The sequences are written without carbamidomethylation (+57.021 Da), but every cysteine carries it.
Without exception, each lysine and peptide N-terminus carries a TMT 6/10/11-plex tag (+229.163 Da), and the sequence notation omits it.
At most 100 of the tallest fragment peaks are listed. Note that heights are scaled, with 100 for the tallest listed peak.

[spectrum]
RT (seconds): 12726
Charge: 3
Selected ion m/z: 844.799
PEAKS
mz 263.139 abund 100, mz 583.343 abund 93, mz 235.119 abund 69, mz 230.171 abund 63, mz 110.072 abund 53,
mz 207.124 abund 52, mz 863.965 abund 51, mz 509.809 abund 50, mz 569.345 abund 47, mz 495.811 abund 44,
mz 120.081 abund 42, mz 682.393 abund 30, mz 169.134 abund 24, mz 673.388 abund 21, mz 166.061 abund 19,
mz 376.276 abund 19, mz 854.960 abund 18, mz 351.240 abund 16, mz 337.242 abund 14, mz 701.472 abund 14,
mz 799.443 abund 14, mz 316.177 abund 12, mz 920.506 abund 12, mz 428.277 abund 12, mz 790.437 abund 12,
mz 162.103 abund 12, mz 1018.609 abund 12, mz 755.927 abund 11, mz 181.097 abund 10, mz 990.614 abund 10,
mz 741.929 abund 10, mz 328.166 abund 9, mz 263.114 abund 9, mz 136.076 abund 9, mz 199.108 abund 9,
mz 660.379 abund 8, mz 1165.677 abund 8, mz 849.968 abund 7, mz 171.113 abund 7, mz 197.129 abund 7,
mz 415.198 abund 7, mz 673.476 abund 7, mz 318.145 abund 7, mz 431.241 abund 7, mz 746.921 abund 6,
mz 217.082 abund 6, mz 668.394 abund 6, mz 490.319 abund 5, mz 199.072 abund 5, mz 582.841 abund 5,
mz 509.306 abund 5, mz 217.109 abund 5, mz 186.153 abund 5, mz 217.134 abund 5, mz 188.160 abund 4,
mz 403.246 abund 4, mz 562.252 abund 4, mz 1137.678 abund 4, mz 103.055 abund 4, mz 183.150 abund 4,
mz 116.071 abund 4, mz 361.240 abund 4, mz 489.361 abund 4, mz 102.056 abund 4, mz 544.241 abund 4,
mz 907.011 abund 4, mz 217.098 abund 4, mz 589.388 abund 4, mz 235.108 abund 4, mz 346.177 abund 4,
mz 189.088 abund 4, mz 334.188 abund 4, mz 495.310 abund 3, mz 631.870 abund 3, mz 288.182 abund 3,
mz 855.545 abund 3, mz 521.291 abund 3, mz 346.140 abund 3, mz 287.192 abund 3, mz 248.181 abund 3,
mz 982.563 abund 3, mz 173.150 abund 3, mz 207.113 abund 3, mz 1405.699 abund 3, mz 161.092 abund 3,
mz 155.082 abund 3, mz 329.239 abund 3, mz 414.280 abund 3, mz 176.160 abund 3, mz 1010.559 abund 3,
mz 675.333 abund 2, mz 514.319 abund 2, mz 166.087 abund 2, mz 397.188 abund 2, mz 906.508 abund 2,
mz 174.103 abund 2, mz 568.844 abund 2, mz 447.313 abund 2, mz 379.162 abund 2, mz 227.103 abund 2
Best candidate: GGKPGYFPTFSELPHPVPF (99%)
PTMs: only the fixed ones; Bond coverage: 13 of 18; Source protein: Light harvesting protein (Lhcf15_1, R1CMT6); Location: 161-179; Organism: Emiliania huxleyi; Precursor neutral mass: 2531.375 Da; Residues whose order the peaks leave open: G2-K3, P4-G5, P14-V17
Assigned peaks: immonium E at 102.06, immonium H at 110.07, immonium F at 120.08, immonium Y at 136.08, PG internal at 155.08, y1 at 166.09, PV-CO internal at 169.13, PT-CO internal at 171.11, PT-H2O internal at 181.10, SE-CO internal at 189.09, PV internal at 197.13, SE-H2O internal at 199.07, PT internal at 199.11, FS-CO internal at 207.11, PH-CO internal at 207.12, SE internal at 217.08, FS-H2O internal at 217.10, intact tag at 230.17, FS internal at 235.11, PH internal at 235.12, y2 at 263.14, b1 at 287.19, PGY internal at 318.15, FPT-H2O internal at 328.17, HPV internal at 334.19, FPT internal at 346.18, b3++ at 351.24, b5++ at 428.28, PHPV internal at 431.24, b6++ at 509.81, PTFSE internal at 562.25, b7++ at 583.34, b8++ at 631.87, b9-H2O++ at 673.39, a3 at 673.48, PTFSEL internal at 675.33, b9++ at 682.39, b3 at 701.47, b10-H2O++ at 746.92, b10++ at 755.93, b11-H2O++ at 790.44, b11++ at 799.44, b12-H2O++ at 854.96, b5 at 855.55, b12++ at 863.97, b13++ at 920.51, a6 at 990.61, b6 at 1018.61, a7 at 1137.68, b7 at 1165.68

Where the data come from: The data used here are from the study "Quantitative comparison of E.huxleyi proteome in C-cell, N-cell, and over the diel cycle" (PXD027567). The biological material was derived from Emiliania huxleyi. Digestion: trypsin. Fragmentation was carried out by HCD, with Q Exactive HF as the instrument.